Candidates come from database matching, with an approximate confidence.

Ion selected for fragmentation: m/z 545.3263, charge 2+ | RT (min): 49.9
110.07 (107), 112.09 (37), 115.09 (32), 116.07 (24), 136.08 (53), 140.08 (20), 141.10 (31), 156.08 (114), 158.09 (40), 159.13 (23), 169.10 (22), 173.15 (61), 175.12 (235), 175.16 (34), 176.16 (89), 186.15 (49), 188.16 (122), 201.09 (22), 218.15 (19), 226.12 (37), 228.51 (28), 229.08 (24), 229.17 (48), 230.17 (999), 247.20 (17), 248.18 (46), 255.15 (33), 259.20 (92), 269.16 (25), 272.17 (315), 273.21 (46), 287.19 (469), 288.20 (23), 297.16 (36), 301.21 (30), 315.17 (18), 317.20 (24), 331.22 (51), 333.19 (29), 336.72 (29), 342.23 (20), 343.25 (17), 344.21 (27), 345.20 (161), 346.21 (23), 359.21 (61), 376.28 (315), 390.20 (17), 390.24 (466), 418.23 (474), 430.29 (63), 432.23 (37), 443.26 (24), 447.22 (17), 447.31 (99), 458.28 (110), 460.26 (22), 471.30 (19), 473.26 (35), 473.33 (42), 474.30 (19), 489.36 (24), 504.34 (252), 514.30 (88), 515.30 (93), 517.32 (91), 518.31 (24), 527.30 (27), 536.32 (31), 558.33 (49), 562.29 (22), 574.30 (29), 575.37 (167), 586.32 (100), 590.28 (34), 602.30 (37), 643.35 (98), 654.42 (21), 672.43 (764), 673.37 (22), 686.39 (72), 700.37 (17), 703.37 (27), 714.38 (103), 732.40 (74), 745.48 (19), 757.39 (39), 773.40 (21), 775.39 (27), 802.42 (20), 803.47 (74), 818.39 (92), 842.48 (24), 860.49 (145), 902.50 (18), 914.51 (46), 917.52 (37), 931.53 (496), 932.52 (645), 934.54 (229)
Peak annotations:
376.28,y(1) +K[TMT6plex]
447.31,y(2) +A
504.34,y(3) +G
575.37,y(4) +A
672.43,y(5) +P
336.72,y(5)(2+)
803.47,y(6) +M
287.19,b(1) +[TMT6plex]-G
418.23,b(2) +M
586.32,b(4) +PA
643.35,b(5) +G
714.38,b(6) +A
430.29,y(2)-NH3
259.20,a(1)
390.24,a(2)
558.33,a(4)
686.39,a(6)
536.32,parent-H2O(2+)
226.12,int(PAG)
297.16,int(PAGA)
230.17,whole tag
Possible identities:
1. [TMT6plex]-GMPAGAK[TMT6plex]: 99%
Modified residues: a TMT 6/10/11-plex tag on the N-terminus and a TMT 6/10/11-plex tag on K7 | Molecular formula: C42[13C]8H86N10[15N]2O12S | Intensity explained: 49% | Bonds covered: 6 of 6 | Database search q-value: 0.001 | Species: Saccharomyces cerevisiae | Observed mass: 1088.638 Da | Termini: one end was not made by the enzyme | Order not shown by the fragments: none

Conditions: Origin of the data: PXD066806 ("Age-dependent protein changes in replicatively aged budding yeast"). The origin of the sample is Saccharomyces cerevisiae. Nuclei isolated with a kit, bead-beaten in urea buffer, reduced, alkylated, methanol/chloroform precipitated, trypsin digested, C18 desalted, TMT labelled and pooled; nano C18 LC, 2 h gradient, Q Exactive HF-X, HCD MS2. The sample: strain: BY4743 (diploid); material: isolated nuclei. Digestion of the proteins employed trypsin.